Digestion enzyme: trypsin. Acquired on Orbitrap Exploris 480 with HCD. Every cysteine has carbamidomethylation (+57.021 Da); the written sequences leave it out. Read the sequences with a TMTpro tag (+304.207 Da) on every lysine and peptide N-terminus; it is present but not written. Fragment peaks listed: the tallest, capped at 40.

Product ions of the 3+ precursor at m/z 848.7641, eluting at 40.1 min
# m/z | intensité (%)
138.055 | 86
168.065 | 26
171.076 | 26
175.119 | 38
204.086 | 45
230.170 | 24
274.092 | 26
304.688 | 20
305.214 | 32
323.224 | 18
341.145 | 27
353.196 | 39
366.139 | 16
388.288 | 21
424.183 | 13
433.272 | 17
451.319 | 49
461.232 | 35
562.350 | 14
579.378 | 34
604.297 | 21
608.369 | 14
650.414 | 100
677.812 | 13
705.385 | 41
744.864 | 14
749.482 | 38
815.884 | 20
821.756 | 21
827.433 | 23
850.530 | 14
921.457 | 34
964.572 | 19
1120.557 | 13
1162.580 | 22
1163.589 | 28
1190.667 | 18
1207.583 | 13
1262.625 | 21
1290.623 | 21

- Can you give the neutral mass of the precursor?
  By the relation M = (m/z − 1.00728) × 3, M is 2543.270 Da.

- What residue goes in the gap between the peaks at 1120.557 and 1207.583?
  Measured gap 87.026 versus residue mass 87.032: a match to serine (S).

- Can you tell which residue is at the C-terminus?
  Lysine, K.

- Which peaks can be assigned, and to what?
  451.319	y1 +K
579.378	y2 +Q
650.414	y3 +A
749.482	y4 +V
850.530	y5 +T
964.572	y6 +N
1190.667	y8 +PE
705.385	b3 +ERN(deam)
353.196	b3++
921.457	b5 +TD
461.232	b5++
1120.557	b7 +QA
1207.583	b8 +S
604.297	b8++
677.812	b9++ +M(ox)
562.350	y2-NH3
1290.623	b9-CH4SO
827.433	parent-CH4SO+++
341.145	internal PEN
305.214	intact tag

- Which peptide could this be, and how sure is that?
  ERN(deam)TDQASM(ox)PENTVAQK (98%)

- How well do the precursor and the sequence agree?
  m/z calculated: 848.7667. Resulting error: -3.1 ppm.

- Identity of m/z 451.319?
  m/z: 451.319 | Ion: y1 | Description: the last residue (K), charge 1+